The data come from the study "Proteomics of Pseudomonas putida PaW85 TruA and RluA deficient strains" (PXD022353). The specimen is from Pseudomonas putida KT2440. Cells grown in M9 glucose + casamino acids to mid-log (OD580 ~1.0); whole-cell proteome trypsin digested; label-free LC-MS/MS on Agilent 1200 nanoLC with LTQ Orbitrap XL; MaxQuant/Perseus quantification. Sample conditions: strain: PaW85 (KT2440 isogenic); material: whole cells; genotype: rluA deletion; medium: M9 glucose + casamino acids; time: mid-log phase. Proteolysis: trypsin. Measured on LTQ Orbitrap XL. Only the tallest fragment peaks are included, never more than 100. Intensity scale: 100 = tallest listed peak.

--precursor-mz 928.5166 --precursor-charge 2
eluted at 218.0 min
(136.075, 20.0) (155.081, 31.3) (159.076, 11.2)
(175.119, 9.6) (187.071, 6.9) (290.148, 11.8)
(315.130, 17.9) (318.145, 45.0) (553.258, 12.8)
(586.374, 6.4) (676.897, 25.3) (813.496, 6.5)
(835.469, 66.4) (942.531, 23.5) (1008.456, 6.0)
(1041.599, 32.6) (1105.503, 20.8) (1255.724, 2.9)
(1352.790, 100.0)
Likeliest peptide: SVPGYPTIVENLGVLAAR
Assignment confidence: probable
Not ruled out: none found
Modified residues: none | Monoisotopic mass: 1855.0203 Da | Backbone bonds with an ion: 8 of 17 | Taxon: Pseudomonas putida | Observed mass: 1855.019 Da
Ions assigned:
| m/z | ion |
|---|---|
| 175.12 | y1 |
| 586.37 | y6 |
| 813.50 | y8 |
| 942.53 | y9 |
| 1041.60 | y10 |
| 1255.72 | y12 |
| 1352.79 | y13 |
| 676.90 | y13 2+ |
| 835.47 | y16 2+ |
| 155.08 | internal PG |
| 318.15 | internal PGY |
| 136.08 | immonium Y |